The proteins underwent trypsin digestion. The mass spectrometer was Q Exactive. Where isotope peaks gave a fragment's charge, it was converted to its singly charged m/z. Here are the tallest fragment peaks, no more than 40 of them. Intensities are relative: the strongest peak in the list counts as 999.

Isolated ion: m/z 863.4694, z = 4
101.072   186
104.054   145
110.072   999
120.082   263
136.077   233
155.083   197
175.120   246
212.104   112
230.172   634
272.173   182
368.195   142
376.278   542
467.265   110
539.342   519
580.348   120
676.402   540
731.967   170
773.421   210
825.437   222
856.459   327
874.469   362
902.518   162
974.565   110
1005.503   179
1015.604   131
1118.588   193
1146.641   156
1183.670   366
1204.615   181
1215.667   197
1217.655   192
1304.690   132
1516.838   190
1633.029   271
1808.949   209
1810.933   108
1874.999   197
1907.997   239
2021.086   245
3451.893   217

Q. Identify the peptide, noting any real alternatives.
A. (+229.16)-ALC(+57.02)AQTMLVSHPGVNVLLLDDGLQHYK(+229.16) (confidence 99%)

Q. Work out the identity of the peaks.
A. {"imm(Q)": 101.072, "imm(M)": 104.054, "imm(H)": 110.072, "imm(Y)": 136.077, "internal-PG": 155.083, "tag ion": 230.172, "internal-PGVN": 368.195, "y1": 376.278, "internal-PGVNV": 467.265, "y2": 539.342, "internal-PGVNVL": 580.348, "y3": 676.402, "b5": 773.421, "b6-H2O": 856.459, "b6": 874.469, "y6": 974.565, "b7": 1005.503, "b8": 1118.588, "y8": 1204.615, "b9": 1217.655, "b10": 1304.690, "b15": 1808.949, "b16": 1907.997, "b17": 2021.086}